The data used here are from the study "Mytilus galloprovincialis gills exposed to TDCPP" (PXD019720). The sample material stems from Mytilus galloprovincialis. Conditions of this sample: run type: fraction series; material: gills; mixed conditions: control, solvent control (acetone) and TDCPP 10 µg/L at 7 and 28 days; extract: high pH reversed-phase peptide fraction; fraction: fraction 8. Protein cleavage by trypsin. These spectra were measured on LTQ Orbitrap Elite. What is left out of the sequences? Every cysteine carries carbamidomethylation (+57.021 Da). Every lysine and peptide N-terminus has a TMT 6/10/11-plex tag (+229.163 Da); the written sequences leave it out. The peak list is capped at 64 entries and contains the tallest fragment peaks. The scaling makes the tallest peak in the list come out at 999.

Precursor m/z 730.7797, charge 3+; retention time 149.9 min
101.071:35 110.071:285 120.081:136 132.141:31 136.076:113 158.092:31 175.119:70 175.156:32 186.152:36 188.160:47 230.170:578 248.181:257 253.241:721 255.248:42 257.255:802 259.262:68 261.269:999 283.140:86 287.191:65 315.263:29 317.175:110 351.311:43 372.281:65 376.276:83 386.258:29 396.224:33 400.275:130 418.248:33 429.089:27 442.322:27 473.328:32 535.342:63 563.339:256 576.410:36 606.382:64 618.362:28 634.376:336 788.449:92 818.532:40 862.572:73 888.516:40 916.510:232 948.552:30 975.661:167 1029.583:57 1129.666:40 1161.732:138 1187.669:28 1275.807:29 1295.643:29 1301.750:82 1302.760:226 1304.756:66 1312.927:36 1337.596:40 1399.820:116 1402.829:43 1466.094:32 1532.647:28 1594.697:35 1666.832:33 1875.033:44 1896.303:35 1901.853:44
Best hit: GLYAPGQLWLEKK 99%
Theoretical neutral mass: 2189.3181 Da | Explained intensity: 35% | Bonds covered: 10 of 12 | Neutral mass: 2189.317 Da | Residues whose order the peaks leave open: P5-G6, E11-K12
Assignments: 376.276 y1; 862.572 y3; 975.661 y4; 1161.732 y5; 287.191 b1; 400.275 b2; 563.339 b3; 634.376 b4; 788.449 b6; 916.510 b7; 1029.583 b8; 372.281 a2; 535.342 a3; 606.382 a4; 888.516 a7; 283.140 int PGQ; 396.224 int PGQL; 101.071 immonium Q; 136.076 immonium Y; 230.170 intact tag